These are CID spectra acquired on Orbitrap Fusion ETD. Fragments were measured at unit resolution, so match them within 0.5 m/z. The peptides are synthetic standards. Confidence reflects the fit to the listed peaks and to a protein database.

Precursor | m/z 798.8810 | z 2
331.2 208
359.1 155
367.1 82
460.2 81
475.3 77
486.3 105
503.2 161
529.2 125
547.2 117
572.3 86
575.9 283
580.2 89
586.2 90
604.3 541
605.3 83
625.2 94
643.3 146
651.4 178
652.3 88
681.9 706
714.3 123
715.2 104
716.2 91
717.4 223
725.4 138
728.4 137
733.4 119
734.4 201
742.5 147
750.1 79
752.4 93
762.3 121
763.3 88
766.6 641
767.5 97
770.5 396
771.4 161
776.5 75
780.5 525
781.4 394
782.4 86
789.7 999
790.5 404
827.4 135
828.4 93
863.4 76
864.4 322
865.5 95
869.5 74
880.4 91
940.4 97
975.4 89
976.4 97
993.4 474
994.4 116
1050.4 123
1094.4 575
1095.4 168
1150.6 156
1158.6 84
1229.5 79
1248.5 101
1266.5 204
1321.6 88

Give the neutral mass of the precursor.
Computed: 1595.747 Da. Method: (m/z − 1.00728) × 2.

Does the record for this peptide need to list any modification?
Yes. Mods: oxidation on M1.

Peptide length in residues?
14 residues.

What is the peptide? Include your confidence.
M[Oxidation]QNLTEFIGSEPSK
Chance of being right: 99%

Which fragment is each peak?
789.7	precursor-H2O^2
1094.4	y10
604.3	y6 or b5
993.4	y9
864.4	y8
717.4	y7
331.2	y3
1266.5	b11
1095.4	y10 13C
503.2	b4
359.1	y7^2
725.4	y13^2
529.2	y5-H2O
1050.4	b9
733.4	b6
547.2	y5
994.4	y9 13C
1248.5	b11-H2O
976.4	b8-NH3 or y9-NH3
865.5	y8 13C
880.4	b7
586.2	b5-H2O or y6-H2O
975.4	b8-H2O or y9-H2O
1321.6	y12
460.2	y4
475.3	a4
863.4	b7-NH3

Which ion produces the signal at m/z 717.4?
m/z 717.4 corresponds to y7, i.e. the last 7 residues (IGSEPSK), charge 1+.

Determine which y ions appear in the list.
y3, y4, y5, y7, y8, y9, y10, y12 and y13.

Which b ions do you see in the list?
b4, b6, b7, b9 and b11.